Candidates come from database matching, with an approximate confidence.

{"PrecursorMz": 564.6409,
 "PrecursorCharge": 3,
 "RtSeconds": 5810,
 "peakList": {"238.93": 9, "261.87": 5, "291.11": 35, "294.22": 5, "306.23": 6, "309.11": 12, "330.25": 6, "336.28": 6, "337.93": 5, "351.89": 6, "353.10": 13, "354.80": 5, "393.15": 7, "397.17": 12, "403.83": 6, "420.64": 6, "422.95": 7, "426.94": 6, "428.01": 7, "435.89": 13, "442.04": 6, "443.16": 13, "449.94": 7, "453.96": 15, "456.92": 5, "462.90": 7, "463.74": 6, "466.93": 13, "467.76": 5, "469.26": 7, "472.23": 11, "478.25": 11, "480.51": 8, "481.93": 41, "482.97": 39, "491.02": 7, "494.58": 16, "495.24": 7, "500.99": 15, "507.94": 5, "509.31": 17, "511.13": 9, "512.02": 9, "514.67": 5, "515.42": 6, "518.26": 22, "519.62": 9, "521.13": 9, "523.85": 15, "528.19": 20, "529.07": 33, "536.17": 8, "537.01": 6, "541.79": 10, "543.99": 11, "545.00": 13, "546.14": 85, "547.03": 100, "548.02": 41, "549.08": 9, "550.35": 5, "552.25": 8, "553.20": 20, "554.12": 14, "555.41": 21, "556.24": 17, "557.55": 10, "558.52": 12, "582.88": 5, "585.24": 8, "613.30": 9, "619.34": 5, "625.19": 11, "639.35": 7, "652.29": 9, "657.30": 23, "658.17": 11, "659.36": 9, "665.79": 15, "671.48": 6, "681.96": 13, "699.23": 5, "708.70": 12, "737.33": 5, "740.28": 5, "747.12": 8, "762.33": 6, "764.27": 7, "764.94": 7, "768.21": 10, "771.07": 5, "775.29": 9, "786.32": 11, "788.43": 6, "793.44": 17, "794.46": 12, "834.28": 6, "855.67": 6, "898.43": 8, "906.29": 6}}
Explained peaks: 536.17 y4, 793.44 y6, 397.17 y6²⁺, 453.96 y7²⁺, 625.19 y10²⁺, 681.96 y11²⁺, 443.16 b4, 657.30 b6, 786.32 b7, 652.29 b11²⁺, 775.29 y6-H2O, 518.26 y8²⁺ or y4-H2O, 658.17 b6 M+1
Best candidate: LSEILTEIQEFLEK
ID confidence: near certain
Alternatives: none close
Mods: none
Molecular formula: C77H126N16O26
Precursor mass error: -1.2 ppm
Intensity explained: 14%
Cleavages seen: 7 of 13
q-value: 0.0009
Precursor neutral mass: 1690.901 Da
Stretches of unproven order: L1-E3, L5-T6, Q9-E10, L12-K14

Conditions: Protein digestion was performed with trypsin. MS/MS fragmentation: CID. Low-resolution MS/MS; allow 0.5 m/z on fragment masses.